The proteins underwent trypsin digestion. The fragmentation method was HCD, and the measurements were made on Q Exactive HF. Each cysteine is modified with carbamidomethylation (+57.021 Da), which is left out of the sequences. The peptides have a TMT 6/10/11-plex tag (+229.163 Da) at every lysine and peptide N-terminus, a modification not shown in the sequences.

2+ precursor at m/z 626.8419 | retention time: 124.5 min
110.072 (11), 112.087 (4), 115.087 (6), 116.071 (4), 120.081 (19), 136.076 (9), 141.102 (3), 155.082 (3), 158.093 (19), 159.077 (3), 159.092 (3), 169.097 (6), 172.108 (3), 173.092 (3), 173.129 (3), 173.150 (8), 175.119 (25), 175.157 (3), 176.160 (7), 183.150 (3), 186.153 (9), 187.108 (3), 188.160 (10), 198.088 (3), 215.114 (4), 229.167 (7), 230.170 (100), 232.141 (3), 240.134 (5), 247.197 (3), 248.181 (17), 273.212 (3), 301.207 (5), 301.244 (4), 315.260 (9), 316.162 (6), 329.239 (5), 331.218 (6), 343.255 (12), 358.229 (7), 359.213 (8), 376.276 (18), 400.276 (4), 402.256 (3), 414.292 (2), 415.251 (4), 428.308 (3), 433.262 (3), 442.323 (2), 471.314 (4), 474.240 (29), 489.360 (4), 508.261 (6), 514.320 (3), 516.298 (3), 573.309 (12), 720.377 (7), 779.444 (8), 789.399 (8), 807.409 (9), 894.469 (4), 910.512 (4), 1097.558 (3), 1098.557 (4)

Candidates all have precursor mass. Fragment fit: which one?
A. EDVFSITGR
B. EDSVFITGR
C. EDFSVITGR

A, EDVFSITGR. Number of matched b and y ions: 9 for A, 7 for B and 7 for C.

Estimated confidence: almost certain
Peaks accounted for: [(112.087, "immonium R-NH3"), (120.081, "immonium F"), (158.093, "y1-NH3"), (175.119, "y1"), (215.114, "y2-NH3"), (230.170, "cleaved tag"), (232.141, "y2"), (316.162, "y3-NH3"), (331.218, "a1"), (359.213, "b1"), (474.240, "b2"), (573.309, "b3"), (720.377, "b4"), (779.444, "y7"), (789.399, "b5-H2O"), (807.409, "b5"), (894.469, "y8")]